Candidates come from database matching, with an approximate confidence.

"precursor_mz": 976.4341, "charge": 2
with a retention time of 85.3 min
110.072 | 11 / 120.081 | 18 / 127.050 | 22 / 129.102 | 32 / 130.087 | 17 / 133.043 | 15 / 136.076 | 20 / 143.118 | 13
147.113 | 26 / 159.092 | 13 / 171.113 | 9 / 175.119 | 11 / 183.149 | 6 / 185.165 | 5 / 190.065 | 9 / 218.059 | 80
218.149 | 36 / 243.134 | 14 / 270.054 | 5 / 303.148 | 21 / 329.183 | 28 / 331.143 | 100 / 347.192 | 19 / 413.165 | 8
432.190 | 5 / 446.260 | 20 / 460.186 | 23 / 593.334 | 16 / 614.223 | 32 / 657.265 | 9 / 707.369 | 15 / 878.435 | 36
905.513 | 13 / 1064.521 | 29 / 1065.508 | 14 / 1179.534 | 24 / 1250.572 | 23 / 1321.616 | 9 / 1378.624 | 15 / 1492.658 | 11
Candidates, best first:
1) C[Carbamidomethyl]GLENGAADWGNNFVEAK	near certain, 99%
Modified residues: carbamidomethylation on C1 | Elemental formula: C83H122N24O29S | Monoisotopic mass: 1950.8530 Da | Protein match: Tetraspanin-8 (Tspan8, Q8R3G9) | Position in protein: 152-169 | Neutral mass: 1950.854 Da | Order not shown by the fragments: C1-G2, G11-N12
What each peak is: {"120.081": "imm F", "129.102": "y1-H2O+", "130.087": "y1-NH3+", "133.043": "a1+", "143.118": "int(GL-CO)", "147.113": "y1+", "159.092": "imm W", "171.113": "int(GL)", "190.065": "a2+", "218.059": "b2+", "218.149": "y2+", "243.134": "int(LE)", "303.148": "a3+", "329.183": "y3-H2O+", "331.143": "b3+", "347.192": "y3+", "432.190": "a4+", "446.260": "y4+", "460.186": "b4+", "593.334": "y5+", "614.223": "b6-NH3+", "707.369": "y6+", "878.435": "y8+", "1064.521": "y9+", "1179.534": "y10+", "1250.572": "y11+", "1321.616": "y12+", "1378.624": "y13+"}

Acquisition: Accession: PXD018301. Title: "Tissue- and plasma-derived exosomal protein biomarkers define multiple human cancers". Organisms in this study: Homo sapiens and Mus musculus. The sample: strain: Pan02 (pancreatic cancer cell line); material: exosomes from cell culture supernatant; extract: sequential ultracentrifugation, tryptic digest. Enzyme used for proteolysis: trypsin. Peptides were fragmented with HCD.